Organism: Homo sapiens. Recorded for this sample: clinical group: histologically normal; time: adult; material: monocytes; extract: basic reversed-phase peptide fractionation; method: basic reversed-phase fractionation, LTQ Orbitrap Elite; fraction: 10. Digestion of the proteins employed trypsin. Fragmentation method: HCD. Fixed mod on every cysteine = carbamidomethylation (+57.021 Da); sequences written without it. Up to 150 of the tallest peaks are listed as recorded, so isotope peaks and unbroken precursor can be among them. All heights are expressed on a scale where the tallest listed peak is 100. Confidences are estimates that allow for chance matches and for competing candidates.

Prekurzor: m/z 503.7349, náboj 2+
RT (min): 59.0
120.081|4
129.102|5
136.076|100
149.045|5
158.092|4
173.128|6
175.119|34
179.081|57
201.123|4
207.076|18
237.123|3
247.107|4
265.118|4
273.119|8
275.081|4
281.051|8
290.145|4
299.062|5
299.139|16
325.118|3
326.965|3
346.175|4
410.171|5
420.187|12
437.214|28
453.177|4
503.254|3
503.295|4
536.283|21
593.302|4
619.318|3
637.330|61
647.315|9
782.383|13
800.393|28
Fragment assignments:
  175.12 y1 +R
  290.15 y2 +D
  437.21 y3 +F
  536.28 y4 +V
  637.33 y5 +T
  800.39 y6 +Y
  207.08 b1 +[Carbamyl]-Y
  158.09 y1-NH3
  273.12 y2-NH3
  420.19 y3-NH3
  619.32 y5-H2O
  782.38 y6-H2O
  453.18 b3-H2O
  179.08 a1
  173.13 internal TV-CO
  201.12 internal TV
  237.12 internal YT-CO
  247.11 internal YT-H2O
  265.12 internal YT
  120.08 F immonium
  136.08 Y immonium
Candidate: [Carbamyl]-YYTVFDR
Conf.: almost certain, 99%
Competing matches: n/a
Theoretical neutral mass: 1005.4556 Da; Intensity explained: 84%; Taxon: Homo sapiens; Precursor neutral mass: 1005.455 Da